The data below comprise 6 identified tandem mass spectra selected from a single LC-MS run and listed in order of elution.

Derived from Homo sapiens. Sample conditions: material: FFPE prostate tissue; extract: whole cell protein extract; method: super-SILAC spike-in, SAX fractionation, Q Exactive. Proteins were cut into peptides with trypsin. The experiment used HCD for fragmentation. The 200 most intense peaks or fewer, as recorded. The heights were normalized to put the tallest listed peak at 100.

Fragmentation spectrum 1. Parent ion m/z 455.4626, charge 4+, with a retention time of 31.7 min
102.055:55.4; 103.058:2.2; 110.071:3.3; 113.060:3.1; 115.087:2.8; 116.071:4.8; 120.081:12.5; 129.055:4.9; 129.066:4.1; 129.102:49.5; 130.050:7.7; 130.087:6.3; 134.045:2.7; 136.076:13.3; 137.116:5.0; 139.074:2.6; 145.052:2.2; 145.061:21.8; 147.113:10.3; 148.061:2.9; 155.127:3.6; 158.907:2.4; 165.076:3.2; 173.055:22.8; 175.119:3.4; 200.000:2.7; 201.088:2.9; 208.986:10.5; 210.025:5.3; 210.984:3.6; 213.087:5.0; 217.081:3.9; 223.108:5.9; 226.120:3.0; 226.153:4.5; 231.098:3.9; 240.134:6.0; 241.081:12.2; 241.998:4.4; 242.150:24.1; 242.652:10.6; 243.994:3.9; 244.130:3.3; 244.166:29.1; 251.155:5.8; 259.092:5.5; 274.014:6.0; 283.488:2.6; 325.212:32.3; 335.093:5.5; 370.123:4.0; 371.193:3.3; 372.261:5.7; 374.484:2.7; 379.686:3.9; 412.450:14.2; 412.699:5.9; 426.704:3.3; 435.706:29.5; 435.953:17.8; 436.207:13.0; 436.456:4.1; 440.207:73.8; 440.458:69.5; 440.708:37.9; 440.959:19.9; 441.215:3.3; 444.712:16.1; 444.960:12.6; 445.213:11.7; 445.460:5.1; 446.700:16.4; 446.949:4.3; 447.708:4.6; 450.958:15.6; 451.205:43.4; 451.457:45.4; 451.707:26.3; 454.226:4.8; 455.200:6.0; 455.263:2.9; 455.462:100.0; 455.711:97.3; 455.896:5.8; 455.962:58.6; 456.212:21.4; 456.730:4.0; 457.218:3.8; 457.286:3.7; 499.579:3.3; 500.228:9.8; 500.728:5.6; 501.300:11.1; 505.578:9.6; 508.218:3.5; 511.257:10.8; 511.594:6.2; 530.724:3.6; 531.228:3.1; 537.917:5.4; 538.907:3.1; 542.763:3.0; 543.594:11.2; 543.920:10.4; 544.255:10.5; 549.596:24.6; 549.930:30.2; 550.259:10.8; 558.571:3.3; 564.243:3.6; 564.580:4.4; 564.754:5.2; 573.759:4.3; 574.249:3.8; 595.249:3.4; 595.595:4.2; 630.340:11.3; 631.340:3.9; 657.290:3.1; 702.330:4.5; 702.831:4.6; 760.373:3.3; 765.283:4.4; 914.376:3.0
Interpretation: [+43.0058]-EDKEKEEEEEEKPK
Conf.: 99%
Modifications: carbamylation on the N-terminus
Formula: C74H119N19O34
Assigned peaks:
imm(E)	102.055
imm(E) isotope	103.058
y(1)-H2O	129.102
y(1)-NH3	130.087
a(1)	145.061
y(1)	147.113
b(1)	173.055
y(2)-H2O	226.153
y(4)-H2O^2	242.150
y(4)-H2O^2 isotope	242.652
y(2)	244.166
y(4)^2	251.155
y(6)-H2O^2	371.193
y(3)	372.261
y(13)^4	412.450
y(13)^4 isotope	412.699
y(7)-H2O^2	435.706
y(7)-H2O^2 isotope	436.207
y(7)^2	444.712
y(7)^2 isotope	445.213
p-H2O^4	450.958
p-NH3^4	451.205
p-NH3^4 isotope	451.457
p-NH3^4 2nd isotope	451.707
p^4	455.462
p^4 isotope	455.711
p^4 2nd isotope	455.962
p^4 3rd isotope	456.212
y(8)-H2O^2	500.228
y(8)-H2O^2 isotope	500.728
y(4)	501.300
y(12)^3	511.257
y(12)^3 isotope	511.594
b(8)^2	530.724
b(8)^2 isotope	531.228
y(13)^3	549.596
y(13)^3 isotope	549.930
y(9)-H2O^2	564.754
y(9)^2	573.759
b(9)^2	595.249
y(5)	630.340
y(5) isotope	631.340
y(11)^2	702.330
y(11)^2 isotope	702.831
b(7)-NH3	914.376

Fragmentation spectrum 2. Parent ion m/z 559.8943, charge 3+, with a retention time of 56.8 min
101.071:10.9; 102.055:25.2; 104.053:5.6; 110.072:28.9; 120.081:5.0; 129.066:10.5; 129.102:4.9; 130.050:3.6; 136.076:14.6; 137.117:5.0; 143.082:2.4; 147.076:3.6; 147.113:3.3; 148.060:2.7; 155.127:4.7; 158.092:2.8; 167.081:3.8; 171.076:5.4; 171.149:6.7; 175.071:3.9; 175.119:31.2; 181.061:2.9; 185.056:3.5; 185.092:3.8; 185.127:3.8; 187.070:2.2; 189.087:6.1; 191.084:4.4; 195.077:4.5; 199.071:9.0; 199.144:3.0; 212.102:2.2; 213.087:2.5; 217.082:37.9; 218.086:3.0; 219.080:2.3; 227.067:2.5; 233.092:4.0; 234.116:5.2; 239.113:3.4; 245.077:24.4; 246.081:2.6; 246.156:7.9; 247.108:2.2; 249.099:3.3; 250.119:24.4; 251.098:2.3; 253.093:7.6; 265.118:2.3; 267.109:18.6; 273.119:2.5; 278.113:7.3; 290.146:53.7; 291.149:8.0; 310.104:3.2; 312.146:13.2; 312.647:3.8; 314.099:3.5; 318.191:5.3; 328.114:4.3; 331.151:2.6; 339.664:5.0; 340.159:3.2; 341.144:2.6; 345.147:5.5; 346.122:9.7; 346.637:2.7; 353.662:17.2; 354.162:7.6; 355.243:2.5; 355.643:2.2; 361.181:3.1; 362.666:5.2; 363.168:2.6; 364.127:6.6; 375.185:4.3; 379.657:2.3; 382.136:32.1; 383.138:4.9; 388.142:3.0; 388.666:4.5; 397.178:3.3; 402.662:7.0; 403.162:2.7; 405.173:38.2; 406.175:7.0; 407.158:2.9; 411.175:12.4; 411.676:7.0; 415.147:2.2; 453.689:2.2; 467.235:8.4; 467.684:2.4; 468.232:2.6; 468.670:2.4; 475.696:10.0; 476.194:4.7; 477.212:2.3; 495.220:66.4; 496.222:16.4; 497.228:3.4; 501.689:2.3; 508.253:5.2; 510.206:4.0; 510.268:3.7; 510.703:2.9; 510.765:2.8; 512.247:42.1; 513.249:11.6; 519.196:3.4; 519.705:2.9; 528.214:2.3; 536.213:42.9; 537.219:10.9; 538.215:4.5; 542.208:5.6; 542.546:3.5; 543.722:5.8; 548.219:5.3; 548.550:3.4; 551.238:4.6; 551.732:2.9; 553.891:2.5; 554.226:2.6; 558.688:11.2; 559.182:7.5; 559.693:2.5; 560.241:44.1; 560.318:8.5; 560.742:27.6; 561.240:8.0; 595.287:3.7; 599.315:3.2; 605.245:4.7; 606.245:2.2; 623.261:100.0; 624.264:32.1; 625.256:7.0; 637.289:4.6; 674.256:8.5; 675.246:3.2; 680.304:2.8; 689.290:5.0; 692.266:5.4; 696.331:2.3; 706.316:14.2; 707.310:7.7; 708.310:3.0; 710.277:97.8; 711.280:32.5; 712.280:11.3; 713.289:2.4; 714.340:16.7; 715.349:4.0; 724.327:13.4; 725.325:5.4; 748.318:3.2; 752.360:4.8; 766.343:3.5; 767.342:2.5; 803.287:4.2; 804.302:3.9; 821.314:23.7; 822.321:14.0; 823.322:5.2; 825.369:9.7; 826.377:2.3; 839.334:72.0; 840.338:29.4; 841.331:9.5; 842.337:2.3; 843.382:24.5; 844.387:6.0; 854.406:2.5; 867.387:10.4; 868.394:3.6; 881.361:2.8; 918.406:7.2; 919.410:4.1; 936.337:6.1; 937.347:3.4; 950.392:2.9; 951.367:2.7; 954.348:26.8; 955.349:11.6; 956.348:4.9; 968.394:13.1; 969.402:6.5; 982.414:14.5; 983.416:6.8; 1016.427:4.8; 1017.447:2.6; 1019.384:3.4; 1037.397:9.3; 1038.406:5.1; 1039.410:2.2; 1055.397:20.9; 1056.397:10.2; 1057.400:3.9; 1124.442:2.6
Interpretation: HEDLQTDESSMDDR
Conf.: 99%
Modifications: none
Formula: C64H100N20O31S
Assigned peaks:
imm(Q)	101.071
imm(E)	102.055
imm(M)	104.053
imm(H)	110.072
int SS-CO	147.076
y(1)-NH3	158.092
int SS	175.071
y(1)	175.119
int TD-CO	189.087
int SM-CO	191.084
int TD-H2O	199.071
int TD	217.082
int TD isotope	218.086
int SM	219.080
int ED-H2O	227.067
a(2)	239.113
int ED	245.077
int ED isotope	246.081
b(2)-H2O	249.099
b(2)	267.109
y(2)-NH3	273.119
y(2)	290.146
y(2) isotope	291.149
b(5)^2	312.146
b(5)^2 isotope	312.647
int TDE-H2O	328.114
int TDE	346.122
y(6)-H2O^2	346.637
b(6)-H2O^2	353.662
b(6)-H2O^2 isotope	354.162
y(6)^2	355.643
b(6)^2	362.666
b(6)^2 isotope	363.168
b(3)-H2O	364.127
b(3)	382.136
b(3) isotope	383.138
y(3)-NH3	388.142
y(3)	405.173
y(3) isotope	406.175
b(7)-H2O^2	411.175
b(7)-H2O^2 isotope	411.676
y(8)-H2O^2	468.670
b(8)-H2O^2	475.696
b(8)-H2O^2 isotope	476.194
b(4)-H2O	477.212
b(4)	495.220
b(4) isotope	496.222
b(4) 2nd isotope	497.228
b(9)-NH3^2	519.705
b(9)^2	528.214
y(4)	536.213
y(4) isotope	537.219
p-H2O^3	553.891
p-H2O^3 isotope	554.226
y(6)-H2O	692.266
a(6)	696.331
b(6)-H2O	706.316
y(6)	710.277
y(6) isotope	711.280
y(6) 2nd isotope	712.280
y(6) 3rd isotope	713.289
b(6)	724.327
b(6) isotope	725.325
y(7)-H2O	821.314
y(7)-H2O isotope	822.321
y(7)-H2O 2nd isotope	823.322
p^2	839.334
y(8)-H2O	936.337
y(8)-H2O isotope	937.347
b(8)-H2O	950.392
b(8)-NH3	951.367
y(8)	954.348
y(8) isotope	955.349
y(8) 2nd isotope	956.348
b(8)	968.394
b(8) isotope	969.402
y(9)	1055.397
y(9) isotope	1056.397
y(9) 2nd isotope	1057.400
b(10)-H2O	1124.442

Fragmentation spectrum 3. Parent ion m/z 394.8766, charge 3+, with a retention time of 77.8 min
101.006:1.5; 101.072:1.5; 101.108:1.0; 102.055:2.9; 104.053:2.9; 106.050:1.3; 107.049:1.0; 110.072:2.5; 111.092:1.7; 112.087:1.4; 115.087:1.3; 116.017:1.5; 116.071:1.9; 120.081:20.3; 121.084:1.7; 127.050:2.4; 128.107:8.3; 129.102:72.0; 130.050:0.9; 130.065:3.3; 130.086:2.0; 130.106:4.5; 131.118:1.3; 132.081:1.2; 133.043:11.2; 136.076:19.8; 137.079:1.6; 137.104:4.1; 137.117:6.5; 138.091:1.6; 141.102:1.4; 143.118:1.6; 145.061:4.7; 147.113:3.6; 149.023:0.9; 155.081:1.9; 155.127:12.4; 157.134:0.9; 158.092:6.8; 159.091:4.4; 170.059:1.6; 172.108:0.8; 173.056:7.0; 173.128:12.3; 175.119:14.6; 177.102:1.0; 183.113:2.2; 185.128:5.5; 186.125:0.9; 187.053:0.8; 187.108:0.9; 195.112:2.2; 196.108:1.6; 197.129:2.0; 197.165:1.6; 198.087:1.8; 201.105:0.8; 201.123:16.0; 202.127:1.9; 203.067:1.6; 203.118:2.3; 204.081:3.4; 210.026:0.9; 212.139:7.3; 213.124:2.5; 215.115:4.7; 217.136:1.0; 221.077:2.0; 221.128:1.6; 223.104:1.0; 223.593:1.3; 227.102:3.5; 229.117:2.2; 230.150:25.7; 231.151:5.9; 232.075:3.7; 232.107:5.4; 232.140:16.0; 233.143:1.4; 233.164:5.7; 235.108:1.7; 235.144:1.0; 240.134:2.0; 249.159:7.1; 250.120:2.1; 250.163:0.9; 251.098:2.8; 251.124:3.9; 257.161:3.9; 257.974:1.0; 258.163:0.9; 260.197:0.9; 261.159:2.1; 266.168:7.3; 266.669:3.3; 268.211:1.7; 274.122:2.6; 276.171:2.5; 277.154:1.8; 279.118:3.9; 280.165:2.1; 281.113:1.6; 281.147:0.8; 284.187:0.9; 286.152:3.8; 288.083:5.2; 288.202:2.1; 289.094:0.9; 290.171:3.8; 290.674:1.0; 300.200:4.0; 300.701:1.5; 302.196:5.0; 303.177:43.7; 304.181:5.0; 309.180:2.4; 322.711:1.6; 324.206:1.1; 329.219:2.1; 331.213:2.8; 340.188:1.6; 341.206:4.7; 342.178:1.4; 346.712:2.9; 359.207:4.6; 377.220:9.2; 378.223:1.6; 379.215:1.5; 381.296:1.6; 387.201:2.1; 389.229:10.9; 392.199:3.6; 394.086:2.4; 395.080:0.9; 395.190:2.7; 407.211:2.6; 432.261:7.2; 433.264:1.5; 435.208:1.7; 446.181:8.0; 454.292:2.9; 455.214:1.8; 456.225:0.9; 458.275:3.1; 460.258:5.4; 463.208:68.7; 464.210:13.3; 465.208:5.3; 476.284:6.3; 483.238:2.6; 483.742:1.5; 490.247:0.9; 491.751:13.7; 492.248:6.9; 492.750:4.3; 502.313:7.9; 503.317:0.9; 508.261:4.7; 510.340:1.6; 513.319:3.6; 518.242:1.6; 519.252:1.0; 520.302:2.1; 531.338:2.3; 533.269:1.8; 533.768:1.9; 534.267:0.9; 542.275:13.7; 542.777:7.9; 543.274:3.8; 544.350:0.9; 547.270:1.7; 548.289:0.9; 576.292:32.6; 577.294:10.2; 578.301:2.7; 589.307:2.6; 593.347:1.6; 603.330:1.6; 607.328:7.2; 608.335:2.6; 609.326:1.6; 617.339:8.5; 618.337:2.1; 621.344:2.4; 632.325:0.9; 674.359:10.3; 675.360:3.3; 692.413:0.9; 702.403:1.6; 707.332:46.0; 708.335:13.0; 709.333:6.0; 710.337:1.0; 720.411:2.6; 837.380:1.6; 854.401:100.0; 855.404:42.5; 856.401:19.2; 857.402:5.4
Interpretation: VTKFMLC[+57.0215]AGR
Conf.: 99%
Modifications: carbamidomethylation on C7
Formula: C51H87N15O13S2
Assigned peaks:
imm(K)	101.108
imm(M)	104.053
imm(R-NH3)	112.087
imm(F)	120.081
imm(F) isotope	121.084
imm(C(cam))	133.043
y(1)-NH3	158.092
a(2)	173.128
y(1)	175.119
b(2)-H2O	183.113
b(2)	201.123
b(2) isotope	202.127
int C[+57.0215]A-CO	204.081
int TK-H2O	212.139
y(2)-NH3	215.115
y(4)-NH3^2	223.593
int TK	230.150
int TK isotope	231.151
int C[+57.0215]A	232.075
y(4)^2	232.107
y(2)	232.140
y(2) isotope	233.143
int LC[+57.0215]	274.122
int KF	276.171
int FM	279.118
y(3)-NH3	286.152
int C[+57.0215]AG	289.094
y(3)	303.177
y(3) isotope	304.181
b(3)	329.219
int TKF-H2O	359.207
int TKF	377.220
int TKF isotope	378.223
int FML	392.199
int KFM	407.211
y(4)-NH3	446.181
b(4)-H2O	458.275
y(4)	463.208
y(4) isotope	464.210
b(4)	476.284
y(8)-NH3^2	483.238
y(8)-NH3^2 isotope	483.742
y(8)^2	491.751
y(8)^2 isotope	492.248
y(8)^2 2nd isotope	492.750
int TKFM	508.261
y(9)-H2O^2	533.269
y(9)-H2O^2 isotope	533.768
y(9)-H2O^2 2nd isotope	534.267
y(9)^2	542.275
y(9)^2 isotope	542.777
y(9)^2 2nd isotope	543.274
y(5)	576.292
y(5) isotope	577.294
y(5) 2nd isotope	578.301
b(5)	607.328
b(5) isotope	608.335
a(6)	692.413
b(6)-H2O	702.403
y(6)	707.332
y(6) isotope	708.335
y(6) 2nd isotope	709.333
y(6) 3rd isotope	710.337
b(6)	720.411
y(7)-NH3	837.380
y(7)	854.401
y(7) isotope	855.404
y(7) 2nd isotope	856.401
y(7) 3rd isotope	857.402

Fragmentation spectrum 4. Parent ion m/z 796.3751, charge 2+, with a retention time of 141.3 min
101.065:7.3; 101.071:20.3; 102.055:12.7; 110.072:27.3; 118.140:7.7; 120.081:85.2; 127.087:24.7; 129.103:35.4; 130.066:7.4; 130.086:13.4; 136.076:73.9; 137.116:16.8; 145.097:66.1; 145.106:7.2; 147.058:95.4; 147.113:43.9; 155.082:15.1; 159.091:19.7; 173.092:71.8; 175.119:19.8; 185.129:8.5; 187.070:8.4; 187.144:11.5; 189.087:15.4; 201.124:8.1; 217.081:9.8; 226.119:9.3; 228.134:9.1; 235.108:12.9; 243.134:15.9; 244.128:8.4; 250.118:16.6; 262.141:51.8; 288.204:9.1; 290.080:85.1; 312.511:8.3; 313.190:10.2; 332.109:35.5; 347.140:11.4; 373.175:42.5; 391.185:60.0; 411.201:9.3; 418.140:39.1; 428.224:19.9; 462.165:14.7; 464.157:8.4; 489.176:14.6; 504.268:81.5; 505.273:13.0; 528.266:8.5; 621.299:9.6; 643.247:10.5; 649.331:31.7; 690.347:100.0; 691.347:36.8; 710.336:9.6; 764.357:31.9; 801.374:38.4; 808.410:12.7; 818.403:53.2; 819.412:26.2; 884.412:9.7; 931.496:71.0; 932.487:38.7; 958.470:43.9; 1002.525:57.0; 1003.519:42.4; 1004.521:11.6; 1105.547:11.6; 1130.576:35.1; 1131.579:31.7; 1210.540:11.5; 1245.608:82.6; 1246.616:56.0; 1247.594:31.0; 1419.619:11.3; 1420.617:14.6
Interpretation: [+43.0058]-TAMDQALQWLEDK
Conf.: 99%
Modifications: carbamylation on the N-terminus
Formula: C68H106N18O24S
Assigned peaks:
imm(Q)	101.071
imm(E)	102.055
y(1)-H2O	129.103
y(1)-NH3	130.086
y(1)	147.113
imm(W)	159.091
y(2)-H2O	244.128
y(2)	262.141
int QAL	313.190
b(3)	347.140
y(3)-H2O	373.175
y(3)	391.185
b(4)	462.165
y(4)	504.268
y(4) isotope	505.273
b(6)-H2O	643.247
y(5)	690.347
y(5) isotope	691.347
y(6)-NH3	801.374
y(6)	818.403
y(6) isotope	819.412
y(7)	931.496
y(8)	1002.525
y(9)	1130.576
y(9) isotope	1131.579
y(10)	1245.608
y(10) isotope	1246.616

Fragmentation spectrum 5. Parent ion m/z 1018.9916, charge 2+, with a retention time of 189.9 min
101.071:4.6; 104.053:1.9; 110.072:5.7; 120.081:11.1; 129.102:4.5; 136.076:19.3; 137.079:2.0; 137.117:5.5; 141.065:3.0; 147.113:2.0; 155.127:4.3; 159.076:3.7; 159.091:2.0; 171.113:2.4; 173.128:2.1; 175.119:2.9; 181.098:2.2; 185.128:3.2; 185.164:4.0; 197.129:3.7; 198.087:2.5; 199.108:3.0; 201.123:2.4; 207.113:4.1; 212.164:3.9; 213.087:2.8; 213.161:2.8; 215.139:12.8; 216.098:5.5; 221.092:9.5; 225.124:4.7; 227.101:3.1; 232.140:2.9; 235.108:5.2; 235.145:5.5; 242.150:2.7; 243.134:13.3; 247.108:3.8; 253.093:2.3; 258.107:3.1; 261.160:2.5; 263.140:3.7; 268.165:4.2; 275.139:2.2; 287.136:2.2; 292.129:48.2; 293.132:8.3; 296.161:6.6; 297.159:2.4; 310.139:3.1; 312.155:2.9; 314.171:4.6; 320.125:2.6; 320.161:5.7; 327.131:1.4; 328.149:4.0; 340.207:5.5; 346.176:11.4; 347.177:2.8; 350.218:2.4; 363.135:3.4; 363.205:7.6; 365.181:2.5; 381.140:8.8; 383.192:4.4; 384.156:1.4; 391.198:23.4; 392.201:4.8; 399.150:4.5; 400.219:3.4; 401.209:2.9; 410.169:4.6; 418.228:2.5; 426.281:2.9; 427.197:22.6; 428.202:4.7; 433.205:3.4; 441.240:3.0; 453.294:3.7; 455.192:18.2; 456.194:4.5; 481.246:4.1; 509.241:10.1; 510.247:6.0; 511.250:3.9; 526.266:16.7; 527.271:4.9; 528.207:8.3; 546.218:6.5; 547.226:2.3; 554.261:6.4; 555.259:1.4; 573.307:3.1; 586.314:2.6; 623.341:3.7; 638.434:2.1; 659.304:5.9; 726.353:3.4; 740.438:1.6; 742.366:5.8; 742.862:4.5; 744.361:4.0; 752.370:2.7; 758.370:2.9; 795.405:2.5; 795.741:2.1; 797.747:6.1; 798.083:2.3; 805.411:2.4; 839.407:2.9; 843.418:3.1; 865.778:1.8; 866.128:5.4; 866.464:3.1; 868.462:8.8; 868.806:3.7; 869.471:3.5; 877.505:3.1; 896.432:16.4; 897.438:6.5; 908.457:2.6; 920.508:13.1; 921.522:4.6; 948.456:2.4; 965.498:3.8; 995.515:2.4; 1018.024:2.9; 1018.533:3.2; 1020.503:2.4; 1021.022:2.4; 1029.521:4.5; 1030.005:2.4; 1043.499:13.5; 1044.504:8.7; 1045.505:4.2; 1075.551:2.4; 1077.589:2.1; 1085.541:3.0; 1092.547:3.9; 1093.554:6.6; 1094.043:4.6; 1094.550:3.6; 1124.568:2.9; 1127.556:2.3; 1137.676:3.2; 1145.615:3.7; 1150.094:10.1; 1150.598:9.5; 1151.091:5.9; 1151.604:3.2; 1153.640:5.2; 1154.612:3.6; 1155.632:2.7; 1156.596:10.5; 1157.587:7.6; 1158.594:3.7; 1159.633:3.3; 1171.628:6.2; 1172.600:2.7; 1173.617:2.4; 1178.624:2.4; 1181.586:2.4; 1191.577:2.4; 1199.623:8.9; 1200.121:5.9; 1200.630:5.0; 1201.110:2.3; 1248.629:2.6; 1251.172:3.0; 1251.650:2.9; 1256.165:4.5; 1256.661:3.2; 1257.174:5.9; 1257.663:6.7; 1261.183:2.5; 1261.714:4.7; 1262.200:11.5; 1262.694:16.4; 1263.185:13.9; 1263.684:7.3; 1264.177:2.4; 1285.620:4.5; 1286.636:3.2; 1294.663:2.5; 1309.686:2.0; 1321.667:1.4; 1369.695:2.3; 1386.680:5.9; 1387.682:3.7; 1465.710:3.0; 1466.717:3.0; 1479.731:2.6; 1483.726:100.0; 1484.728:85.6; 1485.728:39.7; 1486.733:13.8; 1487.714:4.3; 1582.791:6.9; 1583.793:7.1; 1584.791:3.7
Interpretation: YGAYVPTELFGSELFMGR
Conf.: 99%
Modifications: none
Formula: C95H137N21O27S
Assigned peaks:
imm(M)	104.053
imm(F)	120.081
imm(Y)	136.076
imm(Y) isotope	137.079
y(1)	175.119
b(2)	221.092
y(2)	232.140
b(3)	292.129
b(3) isotope	293.132
int PTE-H2O	310.139
int PTE	328.149
int GAYV	391.198
int LFM	392.201
a(4)	427.197
a(4) isotope	428.202
b(4)	455.192
b(4) isotope	456.194
a(5)	526.266
a(5) isotope	527.271
b(5)	554.261
y(5)	623.341
y(13)^2	742.366
y(13)^2 isotope	742.862
b(7)	752.370
y(7)	839.407
y(8)	896.432
y(8) isotope	897.438
y(9)	1043.499
y(9) isotope	1044.504
y(9) 2nd isotope	1045.505
b(12)	1285.620
y(12)	1386.680
y(12) isotope	1387.682
y(13)-H2O	1465.710
y(13)-H2O isotope	1466.717
y(13)	1483.726
y(13) isotope	1484.728
y(13) 2nd isotope	1485.728
y(13) 3rd isotope	1486.733
y(14)	1582.791
y(14) isotope	1583.793
y(14) 2nd isotope	1584.791

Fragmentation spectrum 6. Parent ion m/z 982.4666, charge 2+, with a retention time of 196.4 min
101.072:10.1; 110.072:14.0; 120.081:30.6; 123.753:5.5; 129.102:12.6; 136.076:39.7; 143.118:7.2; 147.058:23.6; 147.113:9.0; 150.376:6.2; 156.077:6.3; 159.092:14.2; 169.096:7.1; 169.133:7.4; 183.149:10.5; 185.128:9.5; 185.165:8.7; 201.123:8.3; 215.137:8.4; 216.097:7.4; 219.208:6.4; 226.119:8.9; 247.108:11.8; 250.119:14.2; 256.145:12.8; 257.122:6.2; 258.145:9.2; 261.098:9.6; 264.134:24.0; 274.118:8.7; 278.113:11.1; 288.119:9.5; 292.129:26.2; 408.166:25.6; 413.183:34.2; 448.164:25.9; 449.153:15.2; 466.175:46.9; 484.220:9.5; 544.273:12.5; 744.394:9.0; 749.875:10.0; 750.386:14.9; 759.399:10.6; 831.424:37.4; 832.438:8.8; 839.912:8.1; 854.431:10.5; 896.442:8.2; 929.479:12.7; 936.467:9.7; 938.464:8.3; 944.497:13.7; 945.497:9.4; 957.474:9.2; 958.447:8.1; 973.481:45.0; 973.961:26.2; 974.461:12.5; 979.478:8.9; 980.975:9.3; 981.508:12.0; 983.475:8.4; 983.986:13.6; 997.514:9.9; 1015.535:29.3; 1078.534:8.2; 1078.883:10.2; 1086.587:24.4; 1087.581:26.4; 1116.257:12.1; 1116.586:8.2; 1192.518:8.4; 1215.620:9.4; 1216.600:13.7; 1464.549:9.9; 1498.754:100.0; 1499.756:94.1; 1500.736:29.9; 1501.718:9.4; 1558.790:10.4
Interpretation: [+43.0058]-QYMPWEAALSSLSYFK
Conf.: 99%
Modifications: carbamylation on the N-terminus
Formula: C92H130N20O26S
Assigned peaks:
imm(Q)	101.072
imm(F)	120.081
y(1)-H2O	129.102
imm(Y)	136.076
y(1)	147.113
imm(W)	159.092
int AL	185.128
int LS	201.123
int PWE	413.183
b(3)-H2O	448.164
b(3)-NH3	449.153
b(3)	466.175
int PWEA	484.220
y(4)	544.273
y(6)	744.394
y(13)^2	749.875
y(7)	831.424
y(8)	944.497
y(8) isotope	945.497
p-H2O^2	973.481
p-NH3^2	973.961
p-NH3^2 isotope	974.461
y(9)-H2O	997.514
y(9)	1015.535
y(10)	1086.587
y(11)	1215.620
y(13)	1498.754
y(13) isotope	1499.756